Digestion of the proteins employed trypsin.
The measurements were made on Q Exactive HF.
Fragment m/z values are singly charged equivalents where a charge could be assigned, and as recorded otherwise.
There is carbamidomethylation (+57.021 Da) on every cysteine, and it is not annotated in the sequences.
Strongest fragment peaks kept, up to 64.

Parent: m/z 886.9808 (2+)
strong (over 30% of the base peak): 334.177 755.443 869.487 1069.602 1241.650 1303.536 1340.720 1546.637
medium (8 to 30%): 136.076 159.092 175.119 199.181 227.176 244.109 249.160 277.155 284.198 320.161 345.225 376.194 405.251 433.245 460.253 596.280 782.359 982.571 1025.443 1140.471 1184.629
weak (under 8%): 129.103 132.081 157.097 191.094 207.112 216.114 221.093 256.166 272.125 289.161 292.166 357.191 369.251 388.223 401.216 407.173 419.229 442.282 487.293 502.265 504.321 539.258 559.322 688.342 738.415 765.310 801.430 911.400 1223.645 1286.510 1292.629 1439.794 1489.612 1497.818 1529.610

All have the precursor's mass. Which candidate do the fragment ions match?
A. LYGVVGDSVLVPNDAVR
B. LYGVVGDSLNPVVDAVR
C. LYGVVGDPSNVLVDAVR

B = LYGVVGDSLNPVVDAVR. b and y ion matches: 12 for A, 15 for B and 12 for C.

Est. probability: 0.99
Peak assignments: 129.10 (int GV-CO); 136.08 (Y immonium); 157.10 (int GV); 175.12 (y1); 221.09 (int YG); 249.16 (a2); 256.17 (int GVV); 272.13 (int VGD); 277.16 (b2); 320.16 (int YGV); 334.18 (b3); 345.23 (y3); 405.25 (a4); 419.23 (int YGVV); 433.25 (b4); 460.25 (y4); 559.32 (y5); 738.42 (y7-NH3); 755.44 (y7); 869.49 (y8); 982.57 (y9); 1069.60 (y10); 1184.63 (y11); 1223.65 (y12-H2O); 1241.65 (y12); 1340.72 (y13); 1439.79 (y14)